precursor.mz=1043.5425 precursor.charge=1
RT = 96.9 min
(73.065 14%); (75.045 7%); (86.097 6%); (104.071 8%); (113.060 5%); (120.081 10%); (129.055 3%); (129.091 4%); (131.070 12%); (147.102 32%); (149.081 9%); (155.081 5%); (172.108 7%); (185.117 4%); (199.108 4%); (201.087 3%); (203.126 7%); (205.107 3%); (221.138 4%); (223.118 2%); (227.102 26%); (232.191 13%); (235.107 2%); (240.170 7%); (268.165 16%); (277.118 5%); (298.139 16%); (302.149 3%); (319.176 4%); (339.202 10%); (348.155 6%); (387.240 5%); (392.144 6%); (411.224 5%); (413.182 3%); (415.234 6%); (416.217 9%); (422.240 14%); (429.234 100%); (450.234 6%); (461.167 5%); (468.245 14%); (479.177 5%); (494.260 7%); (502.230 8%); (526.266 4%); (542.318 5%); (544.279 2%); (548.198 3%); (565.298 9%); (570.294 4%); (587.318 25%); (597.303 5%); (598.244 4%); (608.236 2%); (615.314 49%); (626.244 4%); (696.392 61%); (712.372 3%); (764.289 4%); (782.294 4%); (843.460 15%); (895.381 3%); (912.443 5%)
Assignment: AEFPGLPEAL
Confidence: 0.99
PTMs: none; Precursor error: +1.6 ppm; Bond coverage: 6 of 9; Taxon: Homo sapiens
Annotated peaks:
- 429.23: y4
- 542.32: y5
- 696.39: y7
- 843.46: y8
- 201.09: b2
- 348.16: b3
- 502.23: b5
- 615.31: b6
- 712.37: b7
- 912.44: b9
- 411.22: y4-H2O
- 597.30: b6-H2O
- 587.32: a6
- 155.08: internal-PG
- 199.11: internal-PE-CO
- 227.10: internal-PE
- 268.17: internal-PGL
- 277.12: internal-EF
- 298.14: internal-PEA
- 302.15: internal-FPG
- 415.23: internal-FPGL
- 494.26: internal-PGLPE
- 565.30: internal-PGLPEA
- 86.10: imm. L/I
- 120.08: imm. F

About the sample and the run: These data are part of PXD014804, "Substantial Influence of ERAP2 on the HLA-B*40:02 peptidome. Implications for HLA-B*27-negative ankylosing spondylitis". organism=Homo sapiens. Recorded for this sample: strain: HMy2.C1R transfected with HLA-B*40:02; material: B lymphoblastoid cells; extract: HLA class I-bound peptides (W6/32 immunoaffinity, acid elution). Protease: none. These are HCD spectra acquired on Q Exactive.